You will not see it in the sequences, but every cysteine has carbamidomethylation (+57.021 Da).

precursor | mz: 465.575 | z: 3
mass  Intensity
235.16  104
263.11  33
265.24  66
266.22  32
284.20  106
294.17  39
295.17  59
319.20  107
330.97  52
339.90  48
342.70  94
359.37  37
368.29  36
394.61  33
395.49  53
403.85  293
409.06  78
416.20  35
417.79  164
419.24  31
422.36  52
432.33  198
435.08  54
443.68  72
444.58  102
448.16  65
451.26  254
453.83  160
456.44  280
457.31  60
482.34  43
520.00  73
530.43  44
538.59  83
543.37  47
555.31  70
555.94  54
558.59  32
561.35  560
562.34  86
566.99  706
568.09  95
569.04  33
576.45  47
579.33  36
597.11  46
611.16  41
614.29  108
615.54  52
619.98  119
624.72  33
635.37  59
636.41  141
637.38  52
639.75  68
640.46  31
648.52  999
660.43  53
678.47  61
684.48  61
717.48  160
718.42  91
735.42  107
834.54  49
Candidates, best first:
1. VYRMQGVEIGDK (confidence 99%)
Modified residues: none
Monoisotopic mass: 1393.7024 Da
Explained intensity: 50%
Bond coverage: 8 of 11
Source protein: DNA-directed RNA polymerase subunit beta' (rpoC, P37871)
Protein positions: 1054-1065
Measured neutral mass: 1393.703 Da
Order taken from the database: M4-Q5, G10-K12
Peak identities: 648.52 (y11^2+), 566.99 (y10^2+), 561.35 (y5), 432.33 (y4), 417.79 (b7^2+), 717.48 (y7), 319.20 (y3), 735.42 (b6), 235.16 (a2), 718.42 (y7 13C), 562.34 (y5 13C), 678.47 (b5), 834.54 (b7), 543.37 (y5-H2O), 482.34 (b8^2+), 368.29 (b6^2+), 263.11 (b2), 419.24 (b3)

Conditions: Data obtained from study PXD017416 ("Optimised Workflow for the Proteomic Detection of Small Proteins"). Species of origin: Bacillus subtilis subsp. subtilis str. 168. Recorded for this sample: strain: 168 trp+; material: cells; extract: Lys-C digest; method: LTQ Orbitrap Elite, CID. Fragmentation mode: CID. Expect fragment mass errors of up to 0.5 m/z.